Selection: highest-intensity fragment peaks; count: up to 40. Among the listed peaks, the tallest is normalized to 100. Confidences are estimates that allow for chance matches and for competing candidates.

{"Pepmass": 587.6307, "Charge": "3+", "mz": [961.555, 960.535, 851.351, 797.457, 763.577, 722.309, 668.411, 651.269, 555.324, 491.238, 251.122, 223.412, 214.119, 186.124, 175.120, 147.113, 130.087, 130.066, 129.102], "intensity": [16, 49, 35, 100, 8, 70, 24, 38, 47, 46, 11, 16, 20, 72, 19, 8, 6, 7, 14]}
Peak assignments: 175.120 [y1]; 491.238 [y4]; 651.269 [y5]; 722.309 [y6]; 851.351 [y7]; 555.324 [b5]; 668.411 [b6]; 797.457 [b7]
Assignment: RGEVLLEIEAC(+57.02)GVC(+57.02)R
Match confidence: very strong
Other possibilities: n/a
PTMs: carbamidomethylation on C11 and carbamidomethylation on C14 | Formula: C72H125N23O24S2 | Monoisotopic mass: 1759.8709 Da | Backbone bonds with an ion: 8 of 14 | Protein match: NAD-dependent alcohol dehydrogenase (adh5, A0A060HK18) | Residues: 50-64 | Organism: Nitrososphaera viennensis | Stretches of unproven order: R1-L5, G12-C14

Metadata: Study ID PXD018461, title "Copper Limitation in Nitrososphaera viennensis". The biological material was derived from Nitrososphaera viennensis EN76. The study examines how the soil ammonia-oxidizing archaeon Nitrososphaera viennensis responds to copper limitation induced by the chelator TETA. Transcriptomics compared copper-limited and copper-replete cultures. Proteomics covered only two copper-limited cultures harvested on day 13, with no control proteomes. Recorded for this sample: strain: EN76; material: cells; treatment: copper limitation (TETA chelator); time: 13 days; extract: TRIzol protein extract. Protein digestion was performed with trypsin. What were the spectra measured on? Q Exactive Plus. Note that fragments of known charge are reported as if singly charged.